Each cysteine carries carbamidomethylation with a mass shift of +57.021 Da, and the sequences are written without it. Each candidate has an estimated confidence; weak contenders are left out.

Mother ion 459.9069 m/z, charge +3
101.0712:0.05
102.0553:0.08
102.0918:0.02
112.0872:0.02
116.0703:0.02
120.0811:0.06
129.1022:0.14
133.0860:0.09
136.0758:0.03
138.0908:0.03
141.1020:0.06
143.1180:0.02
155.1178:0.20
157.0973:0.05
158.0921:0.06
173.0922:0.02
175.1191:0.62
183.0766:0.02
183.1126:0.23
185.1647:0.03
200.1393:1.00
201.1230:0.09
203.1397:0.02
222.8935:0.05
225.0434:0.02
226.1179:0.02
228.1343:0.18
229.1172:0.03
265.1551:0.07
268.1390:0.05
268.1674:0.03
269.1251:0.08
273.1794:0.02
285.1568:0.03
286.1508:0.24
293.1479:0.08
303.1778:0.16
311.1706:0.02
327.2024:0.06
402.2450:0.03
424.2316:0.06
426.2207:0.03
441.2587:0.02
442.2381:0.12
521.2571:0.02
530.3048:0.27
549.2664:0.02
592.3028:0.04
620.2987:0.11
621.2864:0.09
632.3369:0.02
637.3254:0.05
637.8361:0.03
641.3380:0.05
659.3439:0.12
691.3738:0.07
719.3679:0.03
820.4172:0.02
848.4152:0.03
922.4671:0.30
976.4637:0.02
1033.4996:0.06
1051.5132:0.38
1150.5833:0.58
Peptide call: NLVEAAVEAGVQR + a sodium ion in place of a proton (+21.982 Da) (site open)
Est. probability: 90%
Measured neutral mass: 1376.699 Da
Annotation: 200.1393 a2; 175.1191 y1; 1150.5833 y11; 1051.5132 y10; 530.3048 y5; 286.1508 y2-NH3; 228.1343 b2; 303.1778 y2; 129.1022 int(GV-CO); 659.3439 y6; 442.2381 y4-NH3; 620.2987 b6; 201.1230 int(VE-CO); 102.0553 imm(E); 691.3738 a7; 327.2024 b3; 158.0921 y1-NH3; 1033.4996 y10-H2O; 101.0712 imm(Q); 157.0973 int(GV); 641.3380 y6-H2O; 592.3028 a6; 719.3679 b7; 848.4152 b8; 285.1568 int(GVQ); 402.2450 y3; 229.1172 int(VE); 112.0872 imm(R-NH3); 632.3369 y12^2; 441.2587 y4-H2O; 976.4637 b10; 820.4172 a8; 549.2664 b5

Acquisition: Species of origin: Verticillium dahliae JR2. The sample: strain: JR2; material: mycelium; medium: potato dextrose medium; time: 5 days growth; extract: GFP-Trap pull-down eluate. Peptides were produced with trypsin as the protease. The experiment used Q Exactive HF as its mass spectrometer. The software merged each recognised isotope cluster into one peak at charge 1.